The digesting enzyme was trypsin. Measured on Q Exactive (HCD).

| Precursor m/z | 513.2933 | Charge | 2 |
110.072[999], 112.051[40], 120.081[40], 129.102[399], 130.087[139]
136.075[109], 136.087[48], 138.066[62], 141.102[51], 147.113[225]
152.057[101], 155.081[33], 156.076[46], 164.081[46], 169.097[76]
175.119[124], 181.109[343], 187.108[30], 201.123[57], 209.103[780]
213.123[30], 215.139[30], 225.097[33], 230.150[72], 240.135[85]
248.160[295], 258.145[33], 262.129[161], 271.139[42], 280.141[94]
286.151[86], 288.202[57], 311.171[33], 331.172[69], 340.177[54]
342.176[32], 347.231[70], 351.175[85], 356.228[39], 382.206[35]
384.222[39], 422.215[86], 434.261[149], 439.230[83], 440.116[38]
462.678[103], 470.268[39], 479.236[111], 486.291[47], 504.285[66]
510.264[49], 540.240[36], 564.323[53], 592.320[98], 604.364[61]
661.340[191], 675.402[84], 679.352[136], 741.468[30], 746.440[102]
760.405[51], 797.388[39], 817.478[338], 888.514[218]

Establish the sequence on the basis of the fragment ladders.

The neutral mass of the precursor (m/z 513.2933, 2+) is 1024.572 Da.

y series, read from the C-terminus, beginning at water plus a proton (19.018):
y1 147.113: +128.095 = K
y2 248.160: +101.047 = T
y3 347.231: +99.071 = V
y4 434.261: +87.030 = S
y6 604.364: +170.103 = a gap (could be A + V, or G + L/I, in either order)
y7 675.402: +71.038 = A
y8 746.440: +71.038 = A
y9 817.478: +71.038 = A
y10 888.514: +71.036 = A
Delta mass, final y ion to intact peptide (MH+): 137.07 = H

b series, reading in from the N-terminus, initial value a proton (1.007):
b2 209.103: +208.096 = a gap (could be A + H, in either order)
b3 280.141: +71.038 = A
b4 351.175: +71.034 = A
b5 422.215: +71.040 = A
b6 479.236: +57.021 = G
b7 592.320: +113.084 = L/I
b8 679.352: +87.032 = S
Interval from the last b ion to the full peptide (MH+ less H2O): 328.22 = a stretch that the mass alone does not identify

matched_peptide = HAAAAGISVTK; calculated_mass = 1024.567 Da. The steps do not tell L from I, so the letters chosen there are not shown by the ladders.

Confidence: firm
Assignments: 110.072 H immonium, 129.102 y1-H2O, 130.087 y1-NH3, 147.113 y1, 169.097 int. SV-H2O, 181.109 a2, 187.108 int. SV, 201.123 int. IS, 209.103 b2, 230.150 y2-H2O, 240.135 int. GIS-H2O, 248.160 y2, 258.145 int. GIS, 262.129 b3-H2O, 271.139 int. AAAG, 280.141 b3, 331.172 b8-H2O²⁺, 340.177 b8²⁺, 347.231 y3, 351.175 b4, 422.215 b5, 434.261 y4, 479.236 b6, 504.285 precursor-H2O²⁺, 564.323 a7, 592.320 b7, 604.364 y6, 661.340 b8-H2O, 675.402 y7, 679.352 b8, 746.440 y8, 760.405 b9-H2O, 817.478 y9, 888.514 y10